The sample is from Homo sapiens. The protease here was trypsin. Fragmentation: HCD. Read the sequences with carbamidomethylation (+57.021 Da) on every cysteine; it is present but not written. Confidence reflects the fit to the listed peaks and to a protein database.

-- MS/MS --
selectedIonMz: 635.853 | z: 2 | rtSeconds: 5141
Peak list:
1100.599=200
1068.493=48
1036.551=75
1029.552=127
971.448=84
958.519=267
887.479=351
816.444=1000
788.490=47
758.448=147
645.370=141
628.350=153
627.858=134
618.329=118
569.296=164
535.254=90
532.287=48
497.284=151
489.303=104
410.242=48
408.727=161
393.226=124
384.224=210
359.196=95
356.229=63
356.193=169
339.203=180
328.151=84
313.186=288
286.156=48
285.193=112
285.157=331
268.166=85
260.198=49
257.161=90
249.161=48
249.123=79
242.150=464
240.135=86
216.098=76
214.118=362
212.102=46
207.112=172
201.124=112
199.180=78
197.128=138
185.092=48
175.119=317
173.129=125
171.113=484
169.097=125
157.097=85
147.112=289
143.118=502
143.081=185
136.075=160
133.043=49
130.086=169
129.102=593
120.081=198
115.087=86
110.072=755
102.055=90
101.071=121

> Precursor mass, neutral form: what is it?
1269.691 Da. Working: subtract the proton mass 1.00728 from the m/z, then multiply by 2.

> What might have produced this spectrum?
- AVAAAAPTELQTK (99%)

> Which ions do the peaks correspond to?
147.112 y1; 489.303 y4; 816.444 y7; 408.727 y7^2; 887.479 y8; 958.519 y9; 1029.552 y10; 1100.599 y11; 171.113 b2; 242.150 b3; 313.186 b4; 384.224 b5; 129.102 y1-H2O; 130.086 y1-NH3; 359.196 y3-NH3; 143.118 a2; 285.193 a4; 356.229 a5; 115.087 int(AA-CO); 143.081 int(AA); 169.097 int(AP); 214.118 int(AAA); 240.135 int(AAP); 285.157 int(AAAA); 328.151 int(PTE); 569.296 int(PTELQ); 101.071 imm. Q; 102.055 imm. E

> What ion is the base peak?
m/z 816.444 is due to y7, that is, the last 7 residues (PTELQTK), charge 1+.

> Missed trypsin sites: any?
No site was missed.

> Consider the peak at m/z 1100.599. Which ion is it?
The peak at m/z 1100.599 comes from y11, that is, the last 11 residues (AAAAPTELQTK), charge 1+.

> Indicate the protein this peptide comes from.
Thioredoxin reductase 1, cytoplasmic (TXNRD1, Q16881), residues 8 to 20.